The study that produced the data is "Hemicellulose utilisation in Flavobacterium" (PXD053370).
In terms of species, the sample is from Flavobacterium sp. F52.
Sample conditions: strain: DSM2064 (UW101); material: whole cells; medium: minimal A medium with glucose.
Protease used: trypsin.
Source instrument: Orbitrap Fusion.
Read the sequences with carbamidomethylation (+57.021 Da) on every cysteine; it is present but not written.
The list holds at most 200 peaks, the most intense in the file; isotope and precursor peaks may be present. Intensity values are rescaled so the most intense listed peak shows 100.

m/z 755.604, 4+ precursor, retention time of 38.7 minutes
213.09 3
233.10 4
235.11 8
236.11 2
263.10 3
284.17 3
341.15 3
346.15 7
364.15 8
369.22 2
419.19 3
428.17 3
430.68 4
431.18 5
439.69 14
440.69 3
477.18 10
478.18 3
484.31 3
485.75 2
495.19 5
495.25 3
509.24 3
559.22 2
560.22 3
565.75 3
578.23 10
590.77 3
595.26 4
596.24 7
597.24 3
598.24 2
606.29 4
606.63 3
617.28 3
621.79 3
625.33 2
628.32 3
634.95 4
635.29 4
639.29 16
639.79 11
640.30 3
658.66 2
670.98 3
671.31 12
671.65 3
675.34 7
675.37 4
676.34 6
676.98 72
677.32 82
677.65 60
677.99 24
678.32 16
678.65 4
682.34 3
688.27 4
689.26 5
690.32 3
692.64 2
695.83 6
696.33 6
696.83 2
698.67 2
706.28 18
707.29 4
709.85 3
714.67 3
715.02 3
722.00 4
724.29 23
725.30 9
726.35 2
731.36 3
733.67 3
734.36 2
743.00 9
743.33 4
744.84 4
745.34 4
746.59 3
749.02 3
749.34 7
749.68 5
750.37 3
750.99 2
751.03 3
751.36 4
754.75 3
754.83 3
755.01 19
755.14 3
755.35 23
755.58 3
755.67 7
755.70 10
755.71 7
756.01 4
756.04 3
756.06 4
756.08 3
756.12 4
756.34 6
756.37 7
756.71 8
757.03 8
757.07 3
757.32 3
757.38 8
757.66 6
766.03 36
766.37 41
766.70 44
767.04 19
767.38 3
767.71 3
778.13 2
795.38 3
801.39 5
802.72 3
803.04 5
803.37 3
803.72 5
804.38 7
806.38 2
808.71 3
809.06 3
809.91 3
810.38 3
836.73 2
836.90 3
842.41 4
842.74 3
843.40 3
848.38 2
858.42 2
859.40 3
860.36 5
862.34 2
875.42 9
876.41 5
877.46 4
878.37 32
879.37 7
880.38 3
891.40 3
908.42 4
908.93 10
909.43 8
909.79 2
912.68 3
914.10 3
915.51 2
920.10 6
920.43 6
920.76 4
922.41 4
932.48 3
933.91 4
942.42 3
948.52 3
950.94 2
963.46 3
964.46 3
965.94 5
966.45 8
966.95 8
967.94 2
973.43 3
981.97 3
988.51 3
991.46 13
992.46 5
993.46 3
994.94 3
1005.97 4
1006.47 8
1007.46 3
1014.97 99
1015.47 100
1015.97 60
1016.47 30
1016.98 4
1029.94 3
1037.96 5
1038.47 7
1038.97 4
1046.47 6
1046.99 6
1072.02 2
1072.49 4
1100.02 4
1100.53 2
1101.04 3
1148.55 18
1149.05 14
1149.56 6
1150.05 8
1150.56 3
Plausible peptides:
#1 N(deam)FTMTQPGLPDTNIQDHSGYLQFEHK | 90%
Monoisotopic mass: 3018.3818 Da | Backbone bonds with an ion: 14 of 25
Labelled peaks: 235.11 [a2], 236.11 [a2 iso1], 263.10 [b2], 284.17 [y2], 364.15 [b3], 477.18 [b4-H2O], 478.18 [b4-H2O iso1], 495.19 [b4], 578.23 [b5-H2O], 596.24 [b5], 597.24 [b5 iso1], 606.29 [y15+++], 671.31 [y5-NH3], 676.98 [y17+++], 677.32 [y17+++ iso1], 677.65 [y17+++ iso2], 677.99 [y17+++ iso3], 706.28 [b6-H2O], 707.29 [b6-H2O iso1], 714.67 [y18+++], 724.29 [b6], 725.30 [b6 iso1], 733.67 [y19+++], 744.84 [y12++], 745.34 [y12++ iso1], 766.03 [y20+++], 766.37 [y20+++ iso1], 766.70 [y20+++ iso2], 767.04 [y20+++ iso3], 801.39 [y13++], 808.71 [y21+++], 842.41 [y22+++], 842.74 [y22+++ iso1], 858.42 [y14++], 860.36 [b8-H2O], 878.37 [b8], 879.37 [b8 iso1], 880.38 [b8 iso2], 908.93 [y15++], 909.43 [y15++ iso1], 963.46 [a9], 966.45 [y16++], 966.95 [y16++ iso1], 973.43 [b9-H2O], 991.46 [b9], 992.46 [b9 iso1], 993.46 [b9 iso2], 1005.97 [y17-H2O++], 1006.47 [y17-NH3++], 1014.97 [y17++], 1015.47 [y17++ iso1], 1015.97 [y17++ iso2], 1016.47 [y17++ iso3], 1100.02 [y19++], 1100.53 [y19++ iso1], 1101.04 [y19++ iso2], 1148.55 [y20++], 1149.05 [y20++ iso1], 1149.56 [y20++ iso2], 1150.05 [y20++ iso3]